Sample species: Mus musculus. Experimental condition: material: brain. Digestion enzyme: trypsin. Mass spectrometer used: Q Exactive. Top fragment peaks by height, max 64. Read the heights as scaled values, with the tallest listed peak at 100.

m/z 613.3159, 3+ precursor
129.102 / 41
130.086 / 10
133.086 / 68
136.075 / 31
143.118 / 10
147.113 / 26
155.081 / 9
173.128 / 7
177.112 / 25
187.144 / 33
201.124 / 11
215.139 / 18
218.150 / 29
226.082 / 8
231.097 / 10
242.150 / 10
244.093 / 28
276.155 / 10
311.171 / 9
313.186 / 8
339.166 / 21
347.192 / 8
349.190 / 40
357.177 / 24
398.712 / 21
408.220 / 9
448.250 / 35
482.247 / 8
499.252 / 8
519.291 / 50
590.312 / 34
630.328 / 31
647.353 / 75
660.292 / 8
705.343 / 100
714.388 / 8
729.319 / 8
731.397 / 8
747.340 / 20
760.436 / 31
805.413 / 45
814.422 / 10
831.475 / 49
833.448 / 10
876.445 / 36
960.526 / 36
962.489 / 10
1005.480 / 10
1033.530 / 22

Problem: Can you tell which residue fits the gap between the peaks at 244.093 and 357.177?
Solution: Observed 113.084, residue mass 113.084, matched to leucine or isoleucine (L/I).

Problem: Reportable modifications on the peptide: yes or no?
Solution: Negative.

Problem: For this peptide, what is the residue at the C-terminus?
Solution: Lysine, written K.

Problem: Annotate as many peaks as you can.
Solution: y1+ (147.113) | y2+ (218.150) | y3+ (349.190) | y5+ (519.291) | y6+ (647.353) | y7+ (760.436) | y8+ (831.475) | y9+ (960.526) | b2+ (244.093) | b3+ (357.177) | y1-H2O+ (129.102) | y1-NH3+ (130.086) | y2-NH3+ (201.124) | y6-NH3+ (630.328) | b2-H2O+ (226.082) | b3-H2O+ (339.166) | b6-H2O+ (660.292) | int IQ (242.150) | int AIQ (313.186) | Imm-Y (136.075)

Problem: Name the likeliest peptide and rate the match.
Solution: ENLYGTSLEAIQAVMAK 0.99